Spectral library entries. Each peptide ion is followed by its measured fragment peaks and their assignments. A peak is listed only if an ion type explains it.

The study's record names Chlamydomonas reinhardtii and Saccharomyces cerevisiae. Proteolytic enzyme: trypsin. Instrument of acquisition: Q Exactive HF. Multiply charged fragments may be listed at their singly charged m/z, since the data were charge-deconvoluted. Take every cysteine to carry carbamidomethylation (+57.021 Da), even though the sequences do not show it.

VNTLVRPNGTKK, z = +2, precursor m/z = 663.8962
129.102 24 y1-18
130.086 8 y1-17
147.113 12 y1
197.093 4 b2-17
214.119 13 b2
275.208 7 y2
297.155 4 b3-18
315.166 11 b3
644.371 4 y6
683.418 7 b6
800.474 5 y7
899.541 9 y8
951.531 3 b9
1012.630 5 y9
1024.590 5 a10
1052.580 8 b10
1113.672 14 y10
1180.679 13 b11
1210.692 3 y11-17
1227.714 12 y11
1326.785 100 prec
Estimated confidence: very strong, 99%

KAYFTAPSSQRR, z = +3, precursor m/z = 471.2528
120.081 11 imm F
136.076 52 imm Y
175.119 25 y1
183.113 7 b2-17
713.370 16 y6-17
730.397 10 y6
801.435 7 y7
902.483 20 y8
1049.549 34 y9
1212.611 70 y10
1283.648 100 y11
Estimated confidence: very strong, 99%

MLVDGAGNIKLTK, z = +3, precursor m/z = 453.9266
104.053 26 imm M
129.102 83 y1-18
130.087 24 y1-17
147.113 39 y1
217.137 100 a2
245.132 20 b2
489.338 10 y4
773.487 25 y7
901.548 36 y9
1016.575 40 y10
Estimated confidence: very strong, 99%

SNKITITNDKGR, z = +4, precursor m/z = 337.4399
175.119 21 y1
186.124 16 int KG
187.144 50 int IT-28
215.139 12 int IT
232.141 16 y2
313.150 7 b3-17
330.177 6 b3
360.235 30 y3
443.259 7 b4
475.264 26 y4
572.278 11 y5-17
589.307 37 y5
673.327 9 y6-17
690.353 100 y6
803.438 21 y7
904.481 10 y8
Estimated confidence: very strong, 99%